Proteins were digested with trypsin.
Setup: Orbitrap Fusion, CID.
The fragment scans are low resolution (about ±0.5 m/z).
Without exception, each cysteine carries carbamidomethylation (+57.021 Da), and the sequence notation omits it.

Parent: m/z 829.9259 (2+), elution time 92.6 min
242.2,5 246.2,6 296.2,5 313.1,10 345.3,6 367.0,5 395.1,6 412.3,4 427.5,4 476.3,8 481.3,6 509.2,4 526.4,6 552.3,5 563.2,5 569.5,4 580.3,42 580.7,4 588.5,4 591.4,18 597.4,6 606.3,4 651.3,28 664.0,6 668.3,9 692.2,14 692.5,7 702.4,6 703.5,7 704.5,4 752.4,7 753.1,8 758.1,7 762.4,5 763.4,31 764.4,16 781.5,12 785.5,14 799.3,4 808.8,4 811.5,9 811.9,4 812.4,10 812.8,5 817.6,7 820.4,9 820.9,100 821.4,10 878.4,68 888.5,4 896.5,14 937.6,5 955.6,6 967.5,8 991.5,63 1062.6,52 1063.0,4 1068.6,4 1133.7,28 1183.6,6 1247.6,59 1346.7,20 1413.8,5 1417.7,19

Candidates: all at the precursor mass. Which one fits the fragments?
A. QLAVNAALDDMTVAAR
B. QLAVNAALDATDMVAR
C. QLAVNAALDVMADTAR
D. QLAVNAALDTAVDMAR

B fits best. b and y ions matched in the spectrum: 18 for A, 25 for B, 19 for C and 20 for D.

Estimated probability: 99%
Explained peaks:
- 242.2: b_2
- 246.2: y_2
- 296.2: b_3-NH3
- 313.1: b_3
- 345.3: y_3
- 395.1: b_4-NH3
- 412.3: b_4
- 476.3: y_4
- 509.2: b_5-NH3
- 526.4: b_5
- 580.3: b_6-NH3
- 591.4: y_5
- 597.4: b_6
- 651.3: b_7-NH3
- 668.3: b_7
- 692.2: y_6
- 763.4: y_7
- 764.4: y_7 13C
- 781.5: b_8
- 820.9: precursor-H2O++
- 878.4: y_8
- 896.5: b_9
- 967.5: b_10
- 991.5: y_9
- 1062.6: y_10
- 1068.6: b_11
- 1133.7: y_11
- 1183.6: b_12
- 1247.6: y_12
- 1346.7: y_13
- 1413.8: b_14
- 1417.7: y_14